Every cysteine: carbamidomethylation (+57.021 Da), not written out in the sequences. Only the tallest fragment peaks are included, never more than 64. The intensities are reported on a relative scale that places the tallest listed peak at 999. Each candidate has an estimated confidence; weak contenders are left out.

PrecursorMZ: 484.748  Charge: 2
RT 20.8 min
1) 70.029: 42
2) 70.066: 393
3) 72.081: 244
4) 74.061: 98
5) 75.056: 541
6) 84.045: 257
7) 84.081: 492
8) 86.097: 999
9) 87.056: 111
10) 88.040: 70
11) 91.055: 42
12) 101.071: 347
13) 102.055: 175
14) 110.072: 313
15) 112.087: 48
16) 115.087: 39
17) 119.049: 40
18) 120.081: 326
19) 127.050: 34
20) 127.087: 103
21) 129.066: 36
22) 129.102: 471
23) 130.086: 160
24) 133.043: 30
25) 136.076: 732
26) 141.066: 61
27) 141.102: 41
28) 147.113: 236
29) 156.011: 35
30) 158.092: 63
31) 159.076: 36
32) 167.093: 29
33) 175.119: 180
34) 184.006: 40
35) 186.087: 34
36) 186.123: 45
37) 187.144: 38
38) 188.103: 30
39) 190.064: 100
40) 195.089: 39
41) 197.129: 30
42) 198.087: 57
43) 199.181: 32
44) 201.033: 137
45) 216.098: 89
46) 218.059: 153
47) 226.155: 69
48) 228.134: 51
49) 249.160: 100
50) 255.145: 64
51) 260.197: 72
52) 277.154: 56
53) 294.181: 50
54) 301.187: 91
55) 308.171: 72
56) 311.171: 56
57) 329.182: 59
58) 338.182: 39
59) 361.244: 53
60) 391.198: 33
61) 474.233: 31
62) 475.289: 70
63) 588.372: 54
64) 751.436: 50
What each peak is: 147.113 is y1 +K, 260.197 is y2 +L, 361.244 is y3 +T, 475.289 is y4 +N, 588.372 is y5 +I, 751.436 is y6 +Y, 218.059 is b2 +GC, 129.102 is y1-H2O, 130.086 is y1-NH3, 190.064 is a2, 311.171 is int. INT-H2O, 329.182 is int. INT, 391.198 is int. YIN, 74.061 is immonium T, 84.081 is immonium K-NH3, 86.097 is immonium L/I, 87.056 is immonium N, 133.043 is immonium C(cam), 136.076 is immonium Y
Sequence: GCYINTLK (0.99)
Mods: only the fixed ones

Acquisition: Proteins were digested with trypsin. The method of fragmentation was HCD.